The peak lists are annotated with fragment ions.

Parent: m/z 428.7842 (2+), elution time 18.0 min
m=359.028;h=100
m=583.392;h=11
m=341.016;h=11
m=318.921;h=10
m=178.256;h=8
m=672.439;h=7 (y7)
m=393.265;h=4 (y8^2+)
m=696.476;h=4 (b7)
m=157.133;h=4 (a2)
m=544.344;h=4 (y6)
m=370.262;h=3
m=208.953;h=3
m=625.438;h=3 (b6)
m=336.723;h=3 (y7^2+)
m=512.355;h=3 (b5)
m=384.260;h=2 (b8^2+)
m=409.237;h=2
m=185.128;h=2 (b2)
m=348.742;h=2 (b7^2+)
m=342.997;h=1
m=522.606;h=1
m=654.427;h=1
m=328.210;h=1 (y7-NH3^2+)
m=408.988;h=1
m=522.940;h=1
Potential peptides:
- ALKKALAAA, probability 0.99
Molecular formula: C39H73N11O10
Precursor error: -0.4 ppm
Share of listed intensity explained: 20%
Bonds covered: 7 of 8
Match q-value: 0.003
Observed mass: 855.554 Da

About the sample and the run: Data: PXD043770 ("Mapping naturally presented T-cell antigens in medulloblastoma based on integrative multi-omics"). The specimen is from Homo sapiens. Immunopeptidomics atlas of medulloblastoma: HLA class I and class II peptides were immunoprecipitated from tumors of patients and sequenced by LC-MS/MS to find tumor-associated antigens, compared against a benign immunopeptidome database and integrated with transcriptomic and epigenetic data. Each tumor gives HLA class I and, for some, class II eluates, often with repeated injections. Sample conditions: material: brain tumor tissue; clinical group: medulloblastoma; extract: HLA class I immunoprecipitation (W6/32). Sample preparation did not include digestion with a protease. Fragment spectra were generated by CID and measured on Orbitrap Fusion Lumos.